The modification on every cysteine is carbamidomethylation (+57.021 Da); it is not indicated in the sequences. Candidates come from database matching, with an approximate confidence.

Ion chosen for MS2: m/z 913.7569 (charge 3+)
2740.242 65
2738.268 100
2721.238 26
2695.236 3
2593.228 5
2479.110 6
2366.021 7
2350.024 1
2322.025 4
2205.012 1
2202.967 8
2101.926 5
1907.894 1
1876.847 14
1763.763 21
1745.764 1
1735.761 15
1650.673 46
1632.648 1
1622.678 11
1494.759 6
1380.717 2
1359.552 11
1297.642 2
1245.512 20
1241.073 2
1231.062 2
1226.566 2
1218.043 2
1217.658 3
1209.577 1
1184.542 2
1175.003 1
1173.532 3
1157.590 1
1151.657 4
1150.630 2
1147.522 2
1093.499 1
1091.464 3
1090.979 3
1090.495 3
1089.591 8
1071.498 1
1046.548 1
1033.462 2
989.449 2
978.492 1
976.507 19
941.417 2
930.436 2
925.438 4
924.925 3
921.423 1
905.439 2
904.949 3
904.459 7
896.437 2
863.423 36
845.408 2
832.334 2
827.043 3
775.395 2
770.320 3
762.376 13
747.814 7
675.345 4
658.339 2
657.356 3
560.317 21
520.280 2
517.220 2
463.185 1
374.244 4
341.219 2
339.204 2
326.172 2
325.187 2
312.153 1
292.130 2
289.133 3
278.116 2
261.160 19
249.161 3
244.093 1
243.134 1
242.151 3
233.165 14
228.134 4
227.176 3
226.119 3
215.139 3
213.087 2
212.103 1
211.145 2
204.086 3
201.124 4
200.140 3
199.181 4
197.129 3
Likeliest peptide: FLLYTNENPDNYQLITSDASNIR with a calcium ion in place of two protons (+37.947 Da); the site is not settled
How sure: strong, 90%
Not ruled out: none found
Neutral mass: 2738.249 Da
Fragment assignments: 560.317 y5, 675.345 y6, 762.376 y7, 863.423 y8, 976.507 y9, 1089.591 y10, 1217.658 y11, 1380.717 y12, 1494.759 y13, 2101.926 y18, 2202.967 y19, 2366.021 y20, 2479.110 y21, 827.043 y21+++, 261.160 b2, 374.244 b3, 1245.512 b10, 1359.552 b11, 1650.673 b13, 1763.763 b14, 1876.847 b15, 845.408 y8-H2O, 1175.003 y20-NH3++, 1231.062 y21-H2O++, 1745.764 b14-H2O, 233.165 a2, 1622.678 a13, 1735.761 a14, 197.129 internal-IT-H2O, 199.181 internal-LL-CO, 200.140 internal-NI-CO, 212.103 internal-NP, 213.087 internal-PD, 215.139 internal-IT, 227.176 internal-LL, 228.134 internal-NI, 242.151 internal-QL, 278.116 internal-NY, 292.130 internal-YQ

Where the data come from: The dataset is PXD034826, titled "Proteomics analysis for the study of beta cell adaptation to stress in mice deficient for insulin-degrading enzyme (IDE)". The analysed material came from Mus musculus. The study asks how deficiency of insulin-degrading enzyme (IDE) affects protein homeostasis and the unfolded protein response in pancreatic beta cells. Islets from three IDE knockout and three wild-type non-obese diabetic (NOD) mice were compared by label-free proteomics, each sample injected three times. Conditions of this sample: strain: NOD; material: pancreatic islets. Enzymatic digestion was performed using trypsin. Run on timsTOF. Fragments with a clear isotope pattern were recalculated as singly charged ions.